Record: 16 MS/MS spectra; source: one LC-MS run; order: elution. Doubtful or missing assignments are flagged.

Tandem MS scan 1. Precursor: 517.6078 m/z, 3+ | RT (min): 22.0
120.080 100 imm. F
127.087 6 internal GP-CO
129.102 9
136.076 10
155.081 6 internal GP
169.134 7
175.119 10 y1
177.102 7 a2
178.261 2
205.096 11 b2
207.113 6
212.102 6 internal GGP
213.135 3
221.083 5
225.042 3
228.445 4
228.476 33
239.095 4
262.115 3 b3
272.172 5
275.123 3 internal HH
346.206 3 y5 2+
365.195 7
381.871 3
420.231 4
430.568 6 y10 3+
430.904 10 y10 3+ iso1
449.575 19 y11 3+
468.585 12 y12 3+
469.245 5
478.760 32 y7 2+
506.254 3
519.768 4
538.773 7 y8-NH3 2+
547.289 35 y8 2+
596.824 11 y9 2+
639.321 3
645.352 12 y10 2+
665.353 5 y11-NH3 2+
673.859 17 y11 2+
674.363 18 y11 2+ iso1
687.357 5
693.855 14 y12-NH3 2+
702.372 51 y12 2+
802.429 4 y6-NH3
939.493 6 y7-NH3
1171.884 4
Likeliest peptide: FGGPVHHQAQR(+14.02)FR
Assignment confidence: 85%
Formula: C70H103N25O16 | Explained intensity: 76% | Cleavages seen: 8 of 12 | Protein: ELAV-like protein 1 (ELAVL1, Q15717)

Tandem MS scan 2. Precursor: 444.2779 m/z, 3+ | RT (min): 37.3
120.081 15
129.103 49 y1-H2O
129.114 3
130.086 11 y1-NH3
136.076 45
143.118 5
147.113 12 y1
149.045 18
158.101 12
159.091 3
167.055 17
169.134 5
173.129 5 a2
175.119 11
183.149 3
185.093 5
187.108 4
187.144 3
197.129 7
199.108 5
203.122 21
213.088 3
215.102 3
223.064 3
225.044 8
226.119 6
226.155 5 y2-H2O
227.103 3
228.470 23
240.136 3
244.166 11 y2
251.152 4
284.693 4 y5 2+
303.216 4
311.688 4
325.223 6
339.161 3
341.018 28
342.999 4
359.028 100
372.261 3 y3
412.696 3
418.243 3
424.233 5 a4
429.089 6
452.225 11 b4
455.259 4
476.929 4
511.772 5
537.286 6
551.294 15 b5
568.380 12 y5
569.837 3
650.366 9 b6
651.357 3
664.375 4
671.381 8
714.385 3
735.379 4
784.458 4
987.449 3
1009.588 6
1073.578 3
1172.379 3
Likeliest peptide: VTNHVVLPVKPK
Assignment confidence: 99%
Formula: C62H107N17O15 | Explained intensity: 25% | Cleavages seen: 7 of 11 | Protein: Cytoskeleton-associated protein 2-like (CKAP2L, Q8IYA6)

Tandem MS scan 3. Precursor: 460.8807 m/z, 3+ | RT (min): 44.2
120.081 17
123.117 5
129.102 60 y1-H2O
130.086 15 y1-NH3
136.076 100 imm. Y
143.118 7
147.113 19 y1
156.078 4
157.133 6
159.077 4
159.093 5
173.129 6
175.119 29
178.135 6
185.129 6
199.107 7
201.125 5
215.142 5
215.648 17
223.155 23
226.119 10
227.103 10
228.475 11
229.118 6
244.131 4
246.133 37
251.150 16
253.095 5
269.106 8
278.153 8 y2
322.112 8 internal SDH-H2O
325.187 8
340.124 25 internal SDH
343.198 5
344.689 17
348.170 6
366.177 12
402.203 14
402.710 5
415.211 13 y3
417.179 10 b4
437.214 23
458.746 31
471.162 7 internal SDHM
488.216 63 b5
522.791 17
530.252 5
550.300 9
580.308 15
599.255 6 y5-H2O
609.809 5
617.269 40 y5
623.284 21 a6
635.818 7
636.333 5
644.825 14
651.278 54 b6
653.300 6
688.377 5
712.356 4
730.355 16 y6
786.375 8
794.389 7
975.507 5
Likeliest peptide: M(+15.99)LS(-18.01)SAYISDHMK
Assignment confidence: 40%
Could also be: M(+15.99)LSS(-18.01)AYISDHMK - 40%
Positional isomers that this scan does not fully resolve.
Protein: Myc-associated zinc finger protein (MAZ, P56270)

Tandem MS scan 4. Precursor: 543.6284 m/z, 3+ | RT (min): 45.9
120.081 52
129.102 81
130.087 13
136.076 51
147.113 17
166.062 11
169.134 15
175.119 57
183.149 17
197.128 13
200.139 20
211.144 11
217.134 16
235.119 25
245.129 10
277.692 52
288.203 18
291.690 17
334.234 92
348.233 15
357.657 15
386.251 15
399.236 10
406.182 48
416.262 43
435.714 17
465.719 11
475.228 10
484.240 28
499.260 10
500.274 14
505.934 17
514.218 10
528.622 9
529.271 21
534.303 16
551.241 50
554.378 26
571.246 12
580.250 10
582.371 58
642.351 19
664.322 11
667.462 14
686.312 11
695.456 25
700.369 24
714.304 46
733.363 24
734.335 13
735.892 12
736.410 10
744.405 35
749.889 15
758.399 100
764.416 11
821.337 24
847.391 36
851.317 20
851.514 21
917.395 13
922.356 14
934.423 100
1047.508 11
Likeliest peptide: not identified

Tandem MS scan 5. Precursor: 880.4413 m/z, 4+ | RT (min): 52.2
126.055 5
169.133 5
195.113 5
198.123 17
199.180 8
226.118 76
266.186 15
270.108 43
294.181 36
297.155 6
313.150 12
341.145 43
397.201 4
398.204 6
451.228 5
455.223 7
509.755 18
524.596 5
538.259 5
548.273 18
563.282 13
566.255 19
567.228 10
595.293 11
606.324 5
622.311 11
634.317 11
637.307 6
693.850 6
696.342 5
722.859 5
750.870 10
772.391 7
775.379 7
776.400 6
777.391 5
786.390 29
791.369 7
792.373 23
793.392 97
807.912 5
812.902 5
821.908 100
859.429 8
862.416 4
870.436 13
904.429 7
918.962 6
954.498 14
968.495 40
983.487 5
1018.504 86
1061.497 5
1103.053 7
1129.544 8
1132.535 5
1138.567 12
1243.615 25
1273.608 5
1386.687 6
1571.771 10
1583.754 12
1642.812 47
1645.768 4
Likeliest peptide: unidentified

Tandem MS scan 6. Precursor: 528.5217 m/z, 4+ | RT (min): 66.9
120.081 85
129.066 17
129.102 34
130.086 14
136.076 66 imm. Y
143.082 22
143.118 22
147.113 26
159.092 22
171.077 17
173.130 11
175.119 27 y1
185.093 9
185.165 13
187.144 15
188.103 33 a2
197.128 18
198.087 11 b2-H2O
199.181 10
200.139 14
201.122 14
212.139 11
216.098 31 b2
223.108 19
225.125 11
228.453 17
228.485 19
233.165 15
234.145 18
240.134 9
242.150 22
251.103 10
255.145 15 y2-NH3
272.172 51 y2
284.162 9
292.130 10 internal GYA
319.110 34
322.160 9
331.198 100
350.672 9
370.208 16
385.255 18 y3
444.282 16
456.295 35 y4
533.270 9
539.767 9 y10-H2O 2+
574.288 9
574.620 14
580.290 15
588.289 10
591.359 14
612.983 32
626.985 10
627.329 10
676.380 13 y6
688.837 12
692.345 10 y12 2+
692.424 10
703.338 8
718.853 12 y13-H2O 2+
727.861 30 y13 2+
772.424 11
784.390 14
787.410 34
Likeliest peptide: NTLTNIAMRPGLEGYALPR + an aluminium ion in place of three protons (+23.958 Da) (site open)
Assignment confidence: 90%
Protein: DNA replication licensing factor MCM5 (MCM5, P33992)

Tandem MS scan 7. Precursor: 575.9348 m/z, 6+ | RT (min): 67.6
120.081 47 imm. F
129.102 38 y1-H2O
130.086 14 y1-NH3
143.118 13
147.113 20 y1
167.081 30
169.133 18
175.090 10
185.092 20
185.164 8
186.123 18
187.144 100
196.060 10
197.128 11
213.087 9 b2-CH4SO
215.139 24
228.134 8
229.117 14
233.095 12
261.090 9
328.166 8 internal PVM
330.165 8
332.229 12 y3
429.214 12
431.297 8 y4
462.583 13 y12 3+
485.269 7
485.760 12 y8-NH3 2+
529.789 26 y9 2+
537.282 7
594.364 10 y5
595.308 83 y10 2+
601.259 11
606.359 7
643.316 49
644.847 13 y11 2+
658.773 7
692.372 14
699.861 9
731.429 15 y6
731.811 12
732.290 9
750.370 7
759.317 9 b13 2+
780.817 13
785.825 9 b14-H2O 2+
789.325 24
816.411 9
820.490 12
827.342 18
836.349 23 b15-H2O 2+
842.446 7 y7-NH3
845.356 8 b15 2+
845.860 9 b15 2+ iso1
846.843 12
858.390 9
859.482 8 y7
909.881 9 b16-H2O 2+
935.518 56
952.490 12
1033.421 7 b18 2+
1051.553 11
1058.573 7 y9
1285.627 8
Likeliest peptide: EM(+15.99)IDPD(-18.01)KFCSLCHATFNDPVMAQQHYVGKK
Assignment confidence: 15%
Could also be: EM(+15.99)ID(-18.01)PDKFCSLCHATFNDPVMAQQHYVGKK - 15%; E(-18.01)M(+15.99)IDPDKFCSLCHATFNDPVMAQQHYVGKK - 5%
Positional isomers that this scan does not fully resolve.

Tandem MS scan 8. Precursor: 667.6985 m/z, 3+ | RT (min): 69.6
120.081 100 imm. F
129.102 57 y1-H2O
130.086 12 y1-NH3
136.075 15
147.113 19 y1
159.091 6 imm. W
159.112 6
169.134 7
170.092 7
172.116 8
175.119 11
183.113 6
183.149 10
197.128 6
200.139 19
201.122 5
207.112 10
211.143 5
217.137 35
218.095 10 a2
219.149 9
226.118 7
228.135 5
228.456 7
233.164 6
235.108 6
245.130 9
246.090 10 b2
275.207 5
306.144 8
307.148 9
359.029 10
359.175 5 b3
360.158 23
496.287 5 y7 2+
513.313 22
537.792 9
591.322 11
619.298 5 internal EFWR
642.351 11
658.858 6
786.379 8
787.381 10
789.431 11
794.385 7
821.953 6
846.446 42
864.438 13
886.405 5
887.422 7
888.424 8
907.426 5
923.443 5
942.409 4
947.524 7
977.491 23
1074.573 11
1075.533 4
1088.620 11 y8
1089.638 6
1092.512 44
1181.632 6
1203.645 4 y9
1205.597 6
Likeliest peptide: NMIPVNKDPILEFWRK isolated at M+1
Assignment confidence: 75%

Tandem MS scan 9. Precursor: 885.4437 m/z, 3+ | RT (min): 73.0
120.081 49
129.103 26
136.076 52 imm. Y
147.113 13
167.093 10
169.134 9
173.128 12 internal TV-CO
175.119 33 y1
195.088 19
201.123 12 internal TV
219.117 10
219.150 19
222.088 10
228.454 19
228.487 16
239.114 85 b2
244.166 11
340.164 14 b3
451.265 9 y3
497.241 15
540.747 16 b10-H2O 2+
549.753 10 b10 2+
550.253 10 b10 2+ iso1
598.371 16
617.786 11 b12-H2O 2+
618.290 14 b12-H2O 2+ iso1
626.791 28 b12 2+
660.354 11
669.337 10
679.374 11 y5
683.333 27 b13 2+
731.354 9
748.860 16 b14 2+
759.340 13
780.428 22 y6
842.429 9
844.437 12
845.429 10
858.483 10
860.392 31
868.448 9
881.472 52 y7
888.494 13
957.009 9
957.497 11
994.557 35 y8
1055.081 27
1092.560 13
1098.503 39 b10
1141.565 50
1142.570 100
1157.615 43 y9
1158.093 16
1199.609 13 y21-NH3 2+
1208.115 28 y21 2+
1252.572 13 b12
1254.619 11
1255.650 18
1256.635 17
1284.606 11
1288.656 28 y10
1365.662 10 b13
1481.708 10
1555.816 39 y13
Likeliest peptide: THTMLGREGDPGIMYLTTVELYR isolated at M+1
Assignment confidence: 99%
Formula: C116H185N31O36S2 | Explained intensity: 50% | Cleavages seen: 12 of 22 | Protein: Kinesin-like protein KIF18B (KIF18B, Q86Y91)

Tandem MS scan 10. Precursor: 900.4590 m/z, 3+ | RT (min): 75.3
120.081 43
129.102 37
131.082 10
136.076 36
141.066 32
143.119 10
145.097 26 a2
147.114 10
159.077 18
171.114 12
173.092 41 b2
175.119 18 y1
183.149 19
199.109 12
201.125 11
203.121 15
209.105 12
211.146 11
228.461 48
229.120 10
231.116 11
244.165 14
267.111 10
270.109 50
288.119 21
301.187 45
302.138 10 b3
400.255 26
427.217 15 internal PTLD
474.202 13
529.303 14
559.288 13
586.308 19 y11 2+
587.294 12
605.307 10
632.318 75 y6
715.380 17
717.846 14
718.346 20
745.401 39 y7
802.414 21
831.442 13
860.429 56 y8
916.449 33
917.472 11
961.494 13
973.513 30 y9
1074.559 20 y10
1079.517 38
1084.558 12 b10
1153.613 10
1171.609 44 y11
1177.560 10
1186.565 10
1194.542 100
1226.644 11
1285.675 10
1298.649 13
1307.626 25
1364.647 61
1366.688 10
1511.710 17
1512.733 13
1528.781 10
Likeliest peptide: TAEPLLDKESISENPTLDLPCSIGR isolated at M+1
Assignment confidence: 98%
Formula: C115H192N30O42S | Explained intensity: 28% | Cleavages seen: 10 of 24 | Protein: Metal-response element-binding transcription factor 2 (MTF2, Q9Y483)

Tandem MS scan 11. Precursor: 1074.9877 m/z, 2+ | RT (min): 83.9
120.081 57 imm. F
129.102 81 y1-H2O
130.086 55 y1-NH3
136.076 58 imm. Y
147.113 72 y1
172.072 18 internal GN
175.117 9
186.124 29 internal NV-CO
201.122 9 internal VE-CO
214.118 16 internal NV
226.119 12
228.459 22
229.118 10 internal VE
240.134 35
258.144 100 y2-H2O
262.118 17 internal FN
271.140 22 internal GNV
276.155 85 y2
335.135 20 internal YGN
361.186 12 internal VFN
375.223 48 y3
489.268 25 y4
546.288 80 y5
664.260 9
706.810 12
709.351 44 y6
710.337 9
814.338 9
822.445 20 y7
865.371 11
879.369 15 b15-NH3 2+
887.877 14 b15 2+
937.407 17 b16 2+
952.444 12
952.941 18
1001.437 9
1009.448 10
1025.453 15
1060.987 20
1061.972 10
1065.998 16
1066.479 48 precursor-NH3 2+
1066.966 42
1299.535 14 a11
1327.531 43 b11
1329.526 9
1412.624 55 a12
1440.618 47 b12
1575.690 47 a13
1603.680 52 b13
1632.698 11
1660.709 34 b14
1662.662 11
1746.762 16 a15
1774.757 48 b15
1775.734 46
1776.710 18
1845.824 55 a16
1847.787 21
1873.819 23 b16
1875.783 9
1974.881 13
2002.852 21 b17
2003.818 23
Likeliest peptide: M(+15.99)NCD(-18.01)RVFNVFCLYGNVEK
Assignment confidence: 35%

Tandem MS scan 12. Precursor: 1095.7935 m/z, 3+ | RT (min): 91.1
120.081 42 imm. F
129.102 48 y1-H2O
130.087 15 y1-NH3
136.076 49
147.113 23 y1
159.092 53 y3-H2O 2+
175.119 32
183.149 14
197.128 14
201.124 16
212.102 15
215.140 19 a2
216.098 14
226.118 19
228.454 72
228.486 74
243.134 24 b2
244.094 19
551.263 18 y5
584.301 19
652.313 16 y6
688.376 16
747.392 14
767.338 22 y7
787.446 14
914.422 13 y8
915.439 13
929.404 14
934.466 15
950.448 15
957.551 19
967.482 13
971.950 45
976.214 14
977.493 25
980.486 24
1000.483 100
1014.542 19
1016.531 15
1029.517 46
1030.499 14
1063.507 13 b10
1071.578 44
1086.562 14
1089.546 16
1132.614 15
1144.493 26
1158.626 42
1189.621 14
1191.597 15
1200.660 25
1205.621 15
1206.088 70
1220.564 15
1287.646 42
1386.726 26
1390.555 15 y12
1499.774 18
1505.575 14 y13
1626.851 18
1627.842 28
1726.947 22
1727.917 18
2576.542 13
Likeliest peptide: LEFSSSPDSLSTINDWDDMDDFDTSETSK isolated at M+1
Assignment confidence: 90%
Formula: C138H202N32O59S | Explained intensity: 21% | Cleavages seen: 9 of 28 | Protein: RecQ-like DNA helicase BLM (BLM, P54132)

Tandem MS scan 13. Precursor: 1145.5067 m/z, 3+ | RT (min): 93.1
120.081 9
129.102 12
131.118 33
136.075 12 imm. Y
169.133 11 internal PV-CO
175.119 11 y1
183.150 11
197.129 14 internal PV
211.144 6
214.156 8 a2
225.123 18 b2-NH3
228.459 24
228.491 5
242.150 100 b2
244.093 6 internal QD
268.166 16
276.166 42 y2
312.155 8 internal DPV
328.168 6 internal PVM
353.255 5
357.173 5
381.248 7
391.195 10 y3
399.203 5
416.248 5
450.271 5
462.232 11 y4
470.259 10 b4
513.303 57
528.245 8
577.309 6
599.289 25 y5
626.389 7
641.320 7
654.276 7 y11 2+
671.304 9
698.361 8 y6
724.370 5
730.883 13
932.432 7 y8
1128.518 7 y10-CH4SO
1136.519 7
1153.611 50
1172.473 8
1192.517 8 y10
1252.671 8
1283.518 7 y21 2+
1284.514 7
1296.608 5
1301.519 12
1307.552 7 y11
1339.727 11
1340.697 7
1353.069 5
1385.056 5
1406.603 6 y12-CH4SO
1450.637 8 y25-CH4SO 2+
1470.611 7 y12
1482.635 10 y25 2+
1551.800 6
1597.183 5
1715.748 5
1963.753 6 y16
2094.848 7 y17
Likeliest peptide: LQIDPVMAETLQMSQDYYDMESM(+15.99)VHADTR isolated at M+1
Assignment confidence: 85%
Formula: C144H225N37O52S4 | Explained intensity: 49% | Cleavages seen: 15 of 28 | Protein: Zinc finger CCCH domain-containing protein 14 (ZC3H14, Q6PJT7)

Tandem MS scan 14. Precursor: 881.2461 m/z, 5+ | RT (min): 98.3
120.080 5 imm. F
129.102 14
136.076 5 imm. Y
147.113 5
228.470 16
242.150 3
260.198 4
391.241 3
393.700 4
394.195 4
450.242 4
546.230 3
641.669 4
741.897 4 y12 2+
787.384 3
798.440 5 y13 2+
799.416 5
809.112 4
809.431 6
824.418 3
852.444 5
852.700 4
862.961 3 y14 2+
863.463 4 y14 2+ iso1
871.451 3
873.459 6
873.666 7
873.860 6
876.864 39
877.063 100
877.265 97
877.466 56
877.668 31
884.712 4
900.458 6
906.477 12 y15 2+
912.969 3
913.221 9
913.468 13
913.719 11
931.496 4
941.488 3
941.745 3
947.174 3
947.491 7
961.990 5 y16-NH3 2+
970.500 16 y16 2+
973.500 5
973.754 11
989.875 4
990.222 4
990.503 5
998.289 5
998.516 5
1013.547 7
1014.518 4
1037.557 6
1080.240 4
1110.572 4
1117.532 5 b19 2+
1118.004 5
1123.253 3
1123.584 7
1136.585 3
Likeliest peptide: LKEQLLDCEGEDGWNKLFDLIQSELYVRPDDVHVNIR isolated at M+3
Assignment confidence: 35%
Could also be: LKEQLLDCEGEDGWN(+0.98)KLFDLIQSELYVRPDDVHVNIR isolated at M+2 - 15%
Deamidation and a 13C precursor both add about 1 Da.

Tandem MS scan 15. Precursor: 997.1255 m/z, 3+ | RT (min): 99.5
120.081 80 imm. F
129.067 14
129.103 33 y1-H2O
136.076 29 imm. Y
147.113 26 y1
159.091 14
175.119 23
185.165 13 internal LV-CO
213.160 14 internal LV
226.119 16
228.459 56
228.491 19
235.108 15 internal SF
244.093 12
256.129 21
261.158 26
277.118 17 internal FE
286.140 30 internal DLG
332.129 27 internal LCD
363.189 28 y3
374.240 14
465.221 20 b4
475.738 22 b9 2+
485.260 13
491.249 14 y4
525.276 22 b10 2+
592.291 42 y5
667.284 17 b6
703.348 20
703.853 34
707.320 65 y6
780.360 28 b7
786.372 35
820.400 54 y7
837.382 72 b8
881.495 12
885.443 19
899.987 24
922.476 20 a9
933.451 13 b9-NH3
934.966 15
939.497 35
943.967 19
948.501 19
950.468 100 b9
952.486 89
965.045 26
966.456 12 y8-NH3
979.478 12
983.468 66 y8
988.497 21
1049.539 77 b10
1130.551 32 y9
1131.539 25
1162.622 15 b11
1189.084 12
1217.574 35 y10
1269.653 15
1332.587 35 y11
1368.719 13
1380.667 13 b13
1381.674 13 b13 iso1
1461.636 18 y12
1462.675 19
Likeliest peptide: NNHVSDLGLVLCDFEDSFYLDTQSEK isolated at M+1
Assignment confidence: 99%
Formula: C130H194N32O47S | Explained intensity: 62% | Cleavages seen: 19 of 25 | Protein: DNA polymerase theta (POLQ, O75417)

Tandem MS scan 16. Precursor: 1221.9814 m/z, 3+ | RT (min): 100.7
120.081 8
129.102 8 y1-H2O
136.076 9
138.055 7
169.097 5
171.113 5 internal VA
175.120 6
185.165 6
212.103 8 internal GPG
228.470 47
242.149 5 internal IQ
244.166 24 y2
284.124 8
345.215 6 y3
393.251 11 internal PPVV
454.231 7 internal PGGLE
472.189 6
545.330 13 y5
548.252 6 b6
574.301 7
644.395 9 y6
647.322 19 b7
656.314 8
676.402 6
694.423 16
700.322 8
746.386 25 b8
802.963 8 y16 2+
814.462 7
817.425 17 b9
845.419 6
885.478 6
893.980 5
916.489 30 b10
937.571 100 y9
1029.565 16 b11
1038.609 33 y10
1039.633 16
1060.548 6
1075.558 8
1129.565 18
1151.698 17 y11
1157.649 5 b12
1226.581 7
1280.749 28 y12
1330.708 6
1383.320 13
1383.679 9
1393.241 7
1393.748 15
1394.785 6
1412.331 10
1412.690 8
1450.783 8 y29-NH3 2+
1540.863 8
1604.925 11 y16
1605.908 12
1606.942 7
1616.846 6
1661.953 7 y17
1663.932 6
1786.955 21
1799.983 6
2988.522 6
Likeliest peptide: KSGGSMVVAVIQDDLDLADSGPGGLELTPPVVSLTPK isolated at M+1
Assignment confidence: 90%
Formula: C160H268N40O55S | Explained intensity: 53% | Cleavages seen: 17 of 36 | Protein: Helicase SRCAP (SRCAP, Q6ZRS2)

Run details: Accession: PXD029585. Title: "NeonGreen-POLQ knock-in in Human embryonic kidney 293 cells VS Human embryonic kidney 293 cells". Sample from Homo sapiens. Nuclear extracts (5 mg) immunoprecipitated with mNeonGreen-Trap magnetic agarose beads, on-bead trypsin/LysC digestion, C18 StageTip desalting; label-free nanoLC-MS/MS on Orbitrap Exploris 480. Conditions of this sample: strain: HEK-293T; material: nuclear extract; extract: mNeonGreen-Trap immunoprecipitation. Digestion was done with trypsin. How were the spectra acquired? On Orbitrap Exploris 480, using HCD.